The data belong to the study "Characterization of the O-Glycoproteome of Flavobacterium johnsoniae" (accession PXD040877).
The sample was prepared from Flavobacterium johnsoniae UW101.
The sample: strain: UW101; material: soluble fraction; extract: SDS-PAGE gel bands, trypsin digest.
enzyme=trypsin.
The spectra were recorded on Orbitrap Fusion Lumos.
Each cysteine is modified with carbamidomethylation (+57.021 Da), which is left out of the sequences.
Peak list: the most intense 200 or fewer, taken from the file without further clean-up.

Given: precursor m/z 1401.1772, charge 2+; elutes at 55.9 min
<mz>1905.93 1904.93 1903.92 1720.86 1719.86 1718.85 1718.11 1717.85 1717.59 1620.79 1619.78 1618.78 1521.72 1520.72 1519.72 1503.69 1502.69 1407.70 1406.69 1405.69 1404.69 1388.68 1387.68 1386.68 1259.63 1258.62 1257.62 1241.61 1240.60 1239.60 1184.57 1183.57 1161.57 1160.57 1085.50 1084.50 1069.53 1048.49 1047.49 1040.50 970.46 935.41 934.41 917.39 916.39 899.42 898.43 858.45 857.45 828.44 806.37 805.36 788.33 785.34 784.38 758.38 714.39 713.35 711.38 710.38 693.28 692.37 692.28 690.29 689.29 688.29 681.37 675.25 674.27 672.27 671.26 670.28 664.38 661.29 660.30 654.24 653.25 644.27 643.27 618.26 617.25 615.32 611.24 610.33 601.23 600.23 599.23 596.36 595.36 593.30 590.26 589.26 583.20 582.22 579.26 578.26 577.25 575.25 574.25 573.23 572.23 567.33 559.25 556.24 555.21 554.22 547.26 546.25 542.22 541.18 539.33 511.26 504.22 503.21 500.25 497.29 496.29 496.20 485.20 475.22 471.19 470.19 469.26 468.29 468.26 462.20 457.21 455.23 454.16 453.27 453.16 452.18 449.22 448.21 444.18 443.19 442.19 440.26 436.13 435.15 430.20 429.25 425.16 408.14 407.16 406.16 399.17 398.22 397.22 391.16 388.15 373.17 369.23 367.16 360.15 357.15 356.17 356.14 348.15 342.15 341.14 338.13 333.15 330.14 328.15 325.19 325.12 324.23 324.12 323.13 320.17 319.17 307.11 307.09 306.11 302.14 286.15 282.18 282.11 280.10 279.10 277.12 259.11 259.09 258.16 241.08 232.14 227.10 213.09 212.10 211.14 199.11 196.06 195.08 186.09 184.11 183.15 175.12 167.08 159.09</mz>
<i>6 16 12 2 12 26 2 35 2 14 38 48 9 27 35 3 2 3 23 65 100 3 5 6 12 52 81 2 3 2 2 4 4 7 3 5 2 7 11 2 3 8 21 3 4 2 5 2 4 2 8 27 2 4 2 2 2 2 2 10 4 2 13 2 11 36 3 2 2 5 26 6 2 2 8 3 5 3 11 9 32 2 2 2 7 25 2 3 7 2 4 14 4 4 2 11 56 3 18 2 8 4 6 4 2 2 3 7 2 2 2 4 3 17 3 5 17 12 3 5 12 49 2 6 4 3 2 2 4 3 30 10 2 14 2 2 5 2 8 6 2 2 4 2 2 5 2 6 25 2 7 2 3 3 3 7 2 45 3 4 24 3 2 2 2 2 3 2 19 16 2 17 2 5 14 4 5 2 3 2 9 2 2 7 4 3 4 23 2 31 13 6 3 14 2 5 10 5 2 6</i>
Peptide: NPEEFAPLWVVDFPLLELDEESGR
ID confidence: confident
Mods: none
Chemical formula: C129H189N29O41
Intensity explained: 87%
Cleavages seen: 22 of 23
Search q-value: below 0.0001
From protein: Aspartate--tRNA ligase (aspS, A5FKJ2)
Taxon: Flavobacterium johnsoniae
Neutral mass: 2800.340 Da
Order not fixed by the main ion series: N1-P2
Marked peaks: {"159.09": "imm W", "175.12": "y1", "183.15": "PL-CO internal", "184.11": "a2", "195.08": "b2-NH3", "199.11": "PE-CO internal", "211.14": "PL internal", "212.10": "b2", "227.10": "PE internal", "232.14": "y2", "241.08": "EE-H2O internal", "258.16": "WV-CO internal", "259.09": "EE internal", "259.11": "EF-H2O internal", "277.12": "EF internal", "282.18": "APL internal", "286.15": "WV internal", "302.14": "y3-NH3", "319.17": "y3", "320.17": "y3 isotope", "323.13": "b3-H2O", "324.12": "b3-NH3", "324.23": "PLL internal", "325.12": "b3-NH3 isotope", "330.14": "EFA-H2O internal", "338.13": "PEE-H2O internal", "341.14": "b3", "342.15": "b3 isotope", "348.15": "EFA internal", "356.14": "PEE internal", "357.15": "PEE internal isotope", "360.15": "DFP internal", "388.15": "EEF-H2O internal", "397.22": "PLW internal", "398.22": "PLW internal isotope", "406.16": "EEF internal", "429.25": "FAPL internal", "430.20": "y4-H2O", "442.19": "a4", "448.21": "y4", "449.22": "y4 isotope", "452.18": "b4-H2O", "453.16": "b4-NH3", "453.27": "PLLE internal", "454.16": "b4-NH3 isotope", "468.26": "APLW internal", "469.26": "APLW internal isotope", "470.19": "b4", "471.19": "b4 isotope", "496.29": "PLWV internal", "497.29": "PLWV internal isotope", "500.25": "WVVD internal", "503.21": "PEEF internal", "504.22": "PEEF internal isotope", "559.25": "y5-H2O", "574.25": "PEEFA internal", "575.25": "PEEFA internal isotope", "577.25": "y5", "578.26": "y5 isotope", "579.26": "y5 2nd isotope", "589.26": "a5", "590.26": "a5 isotope", "595.36": "PLWVV internal", "596.36": "PLWVV internal isotope", "600.23": "b5-NH3", "601.23": "b5-NH3 isotope", "617.25": "b5", "618.26": "b5 isotope", "660.30": "a6", "661.29": "a6 isotope", "670.28": "b6-H2O", "671.26": "b6-NH3", "672.27": "b6-NH3 isotope", "674.27": "y6-H2O", "675.25": "y6-NH3", "681.37": "PLLELD internal", "688.29": "b6", "689.29": "b6 isotope", "690.29": "b6 2nd isotope", "692.28": "y6", "693.28": "y6 isotope", "710.38": "PLWVVD internal", "711.38": "PLWVVD internal isotope", "785.34": "b7", "788.33": "y7-NH3", "805.36": "y7", "806.37": "y7 isotope", "898.43": "b8", "899.42": "b8 isotope", "916.39": "y8-H2O", "934.41": "y8", "935.41": "y8 isotope", "1047.49": "y9", "1048.49": "y9 isotope", "1084.50": "b9", "1085.50": "b9 isotope", "1160.57": "y10", "1161.57": "y10 isotope", "1183.57": "b10", "1184.57": "b10 isotope", "1239.60": "y11-H2O", "1240.60": "y11-NH3", "1241.61": "y11-NH3 isotope", "1257.62": "y11", "1258.62": "y11 isotope", "1259.63": "y11 2nd isotope", "1386.68": "y12-H2O", "1387.68": "y12-H2O isotope", "1388.68": "y12-H2O 2nd isotope", "1404.69": "y12", "1405.69": "y12 isotope", "1406.69": "y12 2nd isotope", "1407.70": "y12 3rd isotope", "1502.69": "y13-NH3", "1503.69": "y13-NH3 isotope", "1519.72": "y13", "1520.72": "y13 isotope", "1521.72": "y13 2nd isotope", "1618.78": "y14", "1619.78": "y14 isotope", "1620.79": "y14 2nd isotope", "1717.85": "y15", "1718.85": "y15 isotope", "1719.86": "y15 2nd isotope", "1720.86": "y15 3rd isotope", "1903.92": "y16", "1904.93": "y16 isotope", "1905.93": "y16 2nd isotope"}